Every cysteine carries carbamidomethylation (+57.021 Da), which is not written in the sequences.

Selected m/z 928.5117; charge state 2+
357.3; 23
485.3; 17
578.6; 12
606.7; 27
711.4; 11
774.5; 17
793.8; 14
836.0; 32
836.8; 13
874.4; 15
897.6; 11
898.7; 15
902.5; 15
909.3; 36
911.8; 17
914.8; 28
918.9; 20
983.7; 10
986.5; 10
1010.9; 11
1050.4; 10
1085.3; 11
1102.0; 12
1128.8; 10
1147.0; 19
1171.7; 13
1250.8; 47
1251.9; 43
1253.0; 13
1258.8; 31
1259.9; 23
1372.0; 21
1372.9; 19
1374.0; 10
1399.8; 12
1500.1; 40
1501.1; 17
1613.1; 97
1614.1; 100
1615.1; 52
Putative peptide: N(deam)ITYLPAGQSVLLQLPQ 0.80
Observed mass: 1855.009 Da
Ions assigned:
357.3; 23 (y3)
485.3; 17 (y4)
578.6; 12 (?)
606.7; 27 (?)
711.4; 11 (?)
774.5; 17 (b7)
793.8; 14 (?)
836.0; 32 (?)
836.8; 13 (?)
874.4; 15 (?)
897.6; 11 (y8)
898.7; 15 (?)
902.5; 15 (?)
909.3; 36 (?)
911.8; 17 (?)
914.8; 28 (?)
918.9; 20 (?)
983.7; 10 (?)
986.5; 10 (?)
1010.9; 11 (?)
1050.4; 10 (?)
1085.3; 11 (?)
1102.0; 12 (?)
1128.8; 10 (?)
1147.0; 19 (?)
1171.7; 13 (?)
1250.8; 47 (y12)
1251.9; 43 (y12 13C)
1253.0; 13 (?)
1258.8; 31 (b12)
1259.9; 23 (b12 13C)
1372.0; 21 (b13)
1372.9; 19 (b13 13C)
1374.0; 10 (?)
1399.8; 12 (?)
1500.1; 40 (b14)
1501.1; 17 (b14 13C)
1613.1; 97 (b15)
1614.1; 100 (b15 13C)
1615.1; 52 (?)

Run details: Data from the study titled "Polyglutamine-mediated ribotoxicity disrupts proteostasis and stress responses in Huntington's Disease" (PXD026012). Species in the dataset: Homo sapiens and Mus musculus. Recorded for this sample: method: CID, ion trap MS/MS peak list (MaxQuant). Protein cleavage by trypsin. MS2 resolution: low (0.5 m/z tolerance).